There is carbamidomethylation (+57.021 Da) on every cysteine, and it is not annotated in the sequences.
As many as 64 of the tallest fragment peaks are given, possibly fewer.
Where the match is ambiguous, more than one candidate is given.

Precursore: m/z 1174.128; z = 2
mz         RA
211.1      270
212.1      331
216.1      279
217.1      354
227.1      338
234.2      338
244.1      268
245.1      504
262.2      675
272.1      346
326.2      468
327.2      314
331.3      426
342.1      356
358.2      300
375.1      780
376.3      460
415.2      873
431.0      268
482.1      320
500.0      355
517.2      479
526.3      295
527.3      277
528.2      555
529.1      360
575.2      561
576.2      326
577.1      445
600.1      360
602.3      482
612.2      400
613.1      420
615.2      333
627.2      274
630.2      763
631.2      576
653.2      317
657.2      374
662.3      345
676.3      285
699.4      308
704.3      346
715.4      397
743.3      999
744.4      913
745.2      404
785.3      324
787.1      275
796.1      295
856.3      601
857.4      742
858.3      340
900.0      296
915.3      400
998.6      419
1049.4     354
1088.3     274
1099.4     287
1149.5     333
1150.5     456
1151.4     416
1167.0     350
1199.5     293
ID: SKDGELIIGWVTGSSIESILDK
Est. probability: 50%
Alternatives: SKDGELIIGWVTGSSIESIIDK - 50%
The I/L forms fit the peaks equally well.
Precursor neutral mass: 2346.241 Da
Peak annotations, assuming the first: 216.1 (b2); 244.1 (y2-H2O); 262.2 (y2); 331.3 (b3); 375.1 (y3); 517.2 (b5); 575.2 (y5); 612.2 (b6-H2O); 630.2 (b6); 704.3 (y6); 743.3 (b7); 856.3 (b8); 1099.4 (b10); 1149.5 (y11)

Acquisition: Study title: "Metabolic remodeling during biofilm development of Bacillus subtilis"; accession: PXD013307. Sample organism: Bacillus subtilis subsp. subtilis NCIB 3610 = ATCC 6051 = DSM 10. Recorded for this sample: strain: NCIB 3610; material: pellicle biofilm cells; time: 28 h. Digestion: trypsin. Acquired with HCD fragmentation. Low-resolution MS/MS; allow 0.5 m/z on fragment masses.